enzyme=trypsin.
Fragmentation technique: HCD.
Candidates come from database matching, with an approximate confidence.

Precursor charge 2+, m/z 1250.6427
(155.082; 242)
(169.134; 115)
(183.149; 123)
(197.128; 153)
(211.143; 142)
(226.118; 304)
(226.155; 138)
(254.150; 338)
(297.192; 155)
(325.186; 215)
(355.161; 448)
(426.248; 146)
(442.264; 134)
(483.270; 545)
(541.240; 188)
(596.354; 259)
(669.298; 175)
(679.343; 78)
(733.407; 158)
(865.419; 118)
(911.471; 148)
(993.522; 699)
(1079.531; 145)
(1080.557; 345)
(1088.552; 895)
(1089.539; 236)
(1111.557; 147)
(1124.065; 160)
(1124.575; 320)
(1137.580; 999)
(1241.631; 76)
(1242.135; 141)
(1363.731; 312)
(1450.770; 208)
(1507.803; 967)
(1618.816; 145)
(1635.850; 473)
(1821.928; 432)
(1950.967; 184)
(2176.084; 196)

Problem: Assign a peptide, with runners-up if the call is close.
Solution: GPVAPQEWQGSLLGSPYHLGPGPR
Match confidence: high

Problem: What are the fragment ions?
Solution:
1137.580: y11
1507.803: y15
1088.552: y20++
993.522: y9
483.270: y5
1635.850: y16
355.161: internal PQE
1821.928: y17
1080.557: y10
254.150: b3
1124.575: y21++ isotope
1363.731: y13
226.118: internal PQ
596.354: y6
155.082: b2
325.186: b4
1450.770: y14
2176.084: y20
541.240: internal PQEW
1950.967: y18
669.298: internal PQEWQ
1124.065: y21++
733.407: y7
297.192: a4
197.128: internal PV
911.471: y17++
426.248: y4
1079.531: y20-H2O++
1618.816: y16-NH3
1242.135: p-NH3++
226.155: a3
865.419: b8
169.134: internal PV-CO
679.343: b7
1241.631: p-H2O++